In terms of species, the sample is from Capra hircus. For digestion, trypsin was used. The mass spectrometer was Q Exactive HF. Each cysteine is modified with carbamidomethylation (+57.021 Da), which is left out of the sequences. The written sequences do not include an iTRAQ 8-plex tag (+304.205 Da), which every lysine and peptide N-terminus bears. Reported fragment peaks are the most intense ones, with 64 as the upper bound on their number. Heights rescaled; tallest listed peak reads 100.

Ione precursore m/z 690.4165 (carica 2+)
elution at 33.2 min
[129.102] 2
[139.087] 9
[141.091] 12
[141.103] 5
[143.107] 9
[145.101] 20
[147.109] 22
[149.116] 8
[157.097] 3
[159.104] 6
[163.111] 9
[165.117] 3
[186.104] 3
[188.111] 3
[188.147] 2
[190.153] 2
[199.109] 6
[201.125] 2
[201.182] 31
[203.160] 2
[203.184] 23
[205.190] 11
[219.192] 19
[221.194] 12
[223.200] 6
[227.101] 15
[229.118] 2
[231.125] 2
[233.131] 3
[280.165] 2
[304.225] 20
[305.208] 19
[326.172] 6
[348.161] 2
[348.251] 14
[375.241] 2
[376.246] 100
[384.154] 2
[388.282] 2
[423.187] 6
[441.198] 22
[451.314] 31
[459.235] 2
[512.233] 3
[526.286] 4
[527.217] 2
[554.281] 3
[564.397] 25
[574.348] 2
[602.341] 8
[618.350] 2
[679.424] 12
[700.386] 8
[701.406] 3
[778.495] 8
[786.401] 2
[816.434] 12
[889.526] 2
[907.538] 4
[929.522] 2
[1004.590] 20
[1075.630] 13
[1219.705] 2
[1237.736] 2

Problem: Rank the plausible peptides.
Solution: APEVDIK (confidence 99%)

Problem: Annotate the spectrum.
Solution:
- y1, 451.314
- y2, 564.397
- y3, 679.424
- y4, 778.495
- y5, 907.538
- y6, 1004.590
- b1, 376.246
- b3, 602.341
- b4, 701.406
- b5, 816.434
- b6, 929.522
- y5-H2O, 889.526
- a1, 348.251
- a3, 574.348
- int(PEVD), 441.198
- int(PEVDI), 554.281
- cleaved tag, 305.208

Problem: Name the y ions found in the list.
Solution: y1, y2, y3, y4, y5 and y6.

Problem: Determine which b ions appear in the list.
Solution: b1, b3, b4, b5 and b6.

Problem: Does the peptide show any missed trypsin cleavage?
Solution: No missed cleavages.

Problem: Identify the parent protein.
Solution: AHNAK nucleoprotein (AHNAK, A0A452EQJ4), residues 1024 to 1030; it is shared, with other genes numbering 1.